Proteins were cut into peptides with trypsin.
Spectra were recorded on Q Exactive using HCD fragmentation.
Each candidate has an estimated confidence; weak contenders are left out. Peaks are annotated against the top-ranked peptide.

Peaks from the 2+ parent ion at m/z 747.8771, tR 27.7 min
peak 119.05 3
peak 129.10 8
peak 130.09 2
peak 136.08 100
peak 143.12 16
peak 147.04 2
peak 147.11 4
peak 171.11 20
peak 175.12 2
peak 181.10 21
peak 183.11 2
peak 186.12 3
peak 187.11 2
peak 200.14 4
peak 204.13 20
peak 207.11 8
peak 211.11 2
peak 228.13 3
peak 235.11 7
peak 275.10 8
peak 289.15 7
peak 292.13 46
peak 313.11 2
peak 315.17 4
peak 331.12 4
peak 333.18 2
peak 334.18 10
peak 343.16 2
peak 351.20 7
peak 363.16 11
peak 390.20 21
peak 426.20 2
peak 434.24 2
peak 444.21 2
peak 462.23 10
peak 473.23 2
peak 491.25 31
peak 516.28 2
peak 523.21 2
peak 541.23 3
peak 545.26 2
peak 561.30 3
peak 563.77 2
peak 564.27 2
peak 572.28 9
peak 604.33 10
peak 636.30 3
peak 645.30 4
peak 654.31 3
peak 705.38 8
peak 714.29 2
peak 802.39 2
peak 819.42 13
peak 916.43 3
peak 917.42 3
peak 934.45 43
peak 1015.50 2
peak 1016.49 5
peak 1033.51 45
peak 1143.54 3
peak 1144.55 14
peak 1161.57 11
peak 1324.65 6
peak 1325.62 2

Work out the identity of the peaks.
y1 +K at 147.11, y2 +G at 204.13, y3 +E at 333.18, y4 +G at 390.20, y5 +T at 491.25, y6 +L at 604.33, y7 +T at 705.38, y8 +N at 819.42, y9 +D at 934.45, y10 +V at 1033.51, y11 +Q at 1161.57, y12 +Y at 1324.65, b2 +VA at 171.11, b3 +Y at 334.18, b4 +Q at 462.23, b5 +V at 561.30, y1-18 at 129.10, y1-17 at 130.09, y2-18 at 186.12, y2-17 at 187.11, y3-18 at 315.17, y5-18 at 473.23, y8-17 at 802.39, y9-18 at 916.43, y9-17 at 917.42, y10-18 at 1015.50, y10-17 at 1016.49, y11-18^2 at 572.28, y12-17^2 at 654.31, a2 at 143.12, a4 at 434.24, internal QV-28 at 200.14, internal AY-28 at 207.11, internal QV at 228.13, internal AY at 235.11, internal YQ at 292.13, internal DNT-18 at 313.11, internal DNT at 331.12, internal QVD at 343.16, internal AYQ at 363.16, internal DNTL at 444.21, Y immonium at 136.08

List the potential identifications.
VAYQVDNTLTGEGK, probability 99%

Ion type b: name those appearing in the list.
b2, b3, b4 and b5.

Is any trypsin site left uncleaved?
Missed sites: 0.

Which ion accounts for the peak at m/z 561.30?
m/z 561.30, ion b5, the first 5 residues (VAYQV), charge 1+.

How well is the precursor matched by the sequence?
+2.3 ppm, based on a calculated m/z of 747.8754.